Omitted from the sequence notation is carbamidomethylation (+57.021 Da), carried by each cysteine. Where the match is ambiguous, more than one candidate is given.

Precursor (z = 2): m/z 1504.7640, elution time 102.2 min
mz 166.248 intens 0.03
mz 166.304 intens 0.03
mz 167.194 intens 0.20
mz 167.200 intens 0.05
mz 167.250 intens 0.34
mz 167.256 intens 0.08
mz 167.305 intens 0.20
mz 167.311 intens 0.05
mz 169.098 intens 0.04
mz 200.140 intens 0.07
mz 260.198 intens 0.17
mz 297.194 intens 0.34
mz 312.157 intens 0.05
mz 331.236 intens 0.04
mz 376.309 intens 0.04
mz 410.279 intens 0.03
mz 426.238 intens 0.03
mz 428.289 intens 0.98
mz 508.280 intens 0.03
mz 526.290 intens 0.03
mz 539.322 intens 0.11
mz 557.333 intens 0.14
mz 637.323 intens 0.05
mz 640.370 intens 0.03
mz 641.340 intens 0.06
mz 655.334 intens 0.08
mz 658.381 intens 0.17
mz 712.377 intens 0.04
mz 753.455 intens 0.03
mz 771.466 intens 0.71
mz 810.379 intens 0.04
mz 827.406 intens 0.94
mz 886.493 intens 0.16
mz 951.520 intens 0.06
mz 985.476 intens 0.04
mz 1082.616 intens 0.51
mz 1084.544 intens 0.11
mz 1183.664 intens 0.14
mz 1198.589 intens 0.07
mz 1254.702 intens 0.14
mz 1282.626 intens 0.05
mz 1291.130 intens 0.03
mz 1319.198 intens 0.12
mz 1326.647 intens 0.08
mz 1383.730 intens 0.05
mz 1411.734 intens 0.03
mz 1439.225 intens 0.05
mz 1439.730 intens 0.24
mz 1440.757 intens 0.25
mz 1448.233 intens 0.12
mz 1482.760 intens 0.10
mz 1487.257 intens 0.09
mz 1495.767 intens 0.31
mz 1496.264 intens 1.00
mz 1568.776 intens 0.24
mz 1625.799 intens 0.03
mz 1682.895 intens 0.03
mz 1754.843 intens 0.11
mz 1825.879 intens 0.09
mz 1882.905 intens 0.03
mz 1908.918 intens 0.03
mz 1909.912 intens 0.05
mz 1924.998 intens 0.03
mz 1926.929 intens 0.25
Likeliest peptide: NQELRADGTVNQIEGEATPVN[Deamidated]LTEPAKL (firm, 99%)
Formula: C127H210N36O48
Monoisotopic mass: 3007.5098 Da
Mass error: +1.2 ppm
Bonds covered: 22 of 27
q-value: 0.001
Protein: Apolipoprotein D (APOD, P05090)
Residues: 78-105
Species: Homo sapiens
Residues whose order the peaks leave open: N1-E3, L4-R5, G8-T9, P19-V20
What each peak is: 169.098 -> int PA; 200.140 -> int AK; 260.198 -> y2; 297.194 -> int PAK; 312.157 -> int PVN[Deamidated]; 331.236 -> y3; 410.279 -> y4-H2O; 426.238 -> int EPAK; 428.289 -> y4; 526.290 -> int PVN[Deamidated]LT; 539.322 -> y5-H2O; 557.333 -> y5; 640.370 -> y6-H2O; 641.340 -> b5; 655.334 -> int PVN[Deamidated]LTE; 658.381 -> y6; 712.377 -> b6; 753.455 -> y7-H2O; 771.466 -> y7; 810.379 -> b7-NH3; 827.406 -> b7; 886.493 -> y8; 985.476 -> b9; 1082.616 -> y10; 1084.544 -> b10; 1183.664 -> y11; 1198.589 -> b11; 1254.702 -> y12; 1282.626 -> b24-NH3 2+; 1291.130 -> b24 2+; 1319.198 -> y25 2+; 1326.647 -> b12; 1411.734 -> a13; 1439.225 -> b27 2+; 1439.730 -> b13; 1440.757 -> y14; 1495.767 -> prec-H2O 2+; 1496.264 -> prec-NH3 2+; 1568.776 -> b14; 1625.799 -> b15; 1682.895 -> y16; 1754.843 -> b16; 1825.879 -> b17; 1908.918 -> b18-H2O; 1909.912 -> b18-NH3; 1924.998 -> y18; 1926.929 -> b18

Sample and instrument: The origin of the sample is Homo sapiens. The sample: method: Orbitrap Fusion Lumos, chymotrypsin digest, EThcD. Protein cleavage by chymotrypsin. Fragmentation technique: HCD.